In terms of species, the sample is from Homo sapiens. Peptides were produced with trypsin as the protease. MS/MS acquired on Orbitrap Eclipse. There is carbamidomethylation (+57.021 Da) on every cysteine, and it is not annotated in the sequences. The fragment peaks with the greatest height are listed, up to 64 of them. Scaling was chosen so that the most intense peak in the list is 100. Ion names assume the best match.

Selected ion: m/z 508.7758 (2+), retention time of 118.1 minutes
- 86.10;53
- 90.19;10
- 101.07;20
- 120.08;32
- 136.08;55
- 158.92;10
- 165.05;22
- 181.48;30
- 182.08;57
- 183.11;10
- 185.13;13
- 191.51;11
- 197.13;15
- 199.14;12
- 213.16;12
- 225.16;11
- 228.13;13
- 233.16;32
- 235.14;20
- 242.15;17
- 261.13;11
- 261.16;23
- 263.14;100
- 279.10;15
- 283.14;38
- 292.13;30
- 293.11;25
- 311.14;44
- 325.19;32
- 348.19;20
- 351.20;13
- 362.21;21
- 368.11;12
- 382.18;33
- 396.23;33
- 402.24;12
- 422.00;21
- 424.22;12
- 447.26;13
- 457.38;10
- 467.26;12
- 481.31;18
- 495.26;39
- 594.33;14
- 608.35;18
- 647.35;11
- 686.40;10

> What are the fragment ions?
m/z 182.08: y1 +Y
m/z 261.16: b2 +IF
m/z 424.22: b3 +Y
m/z 495.26: b4 +A
m/z 608.35: b5 +L
m/z 292.13: y2-18
m/z 293.11: y2-17
m/z 233.16: a2
m/z 396.23: a3
m/z 467.26: a4
m/z 348.19: int. YAL
m/z 382.18: int. FYA
m/z 86.10: L/I immonium
m/z 101.07: Q immonium
m/z 120.08: F immonium
m/z 136.08: Y immonium

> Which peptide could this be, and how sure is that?
IFYALVQY
Probability: 0.98
Runners-up: nothing close

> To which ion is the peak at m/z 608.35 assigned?
m/z 608.35, ion b5, the first 5 residues (IFYAL), charge 1+.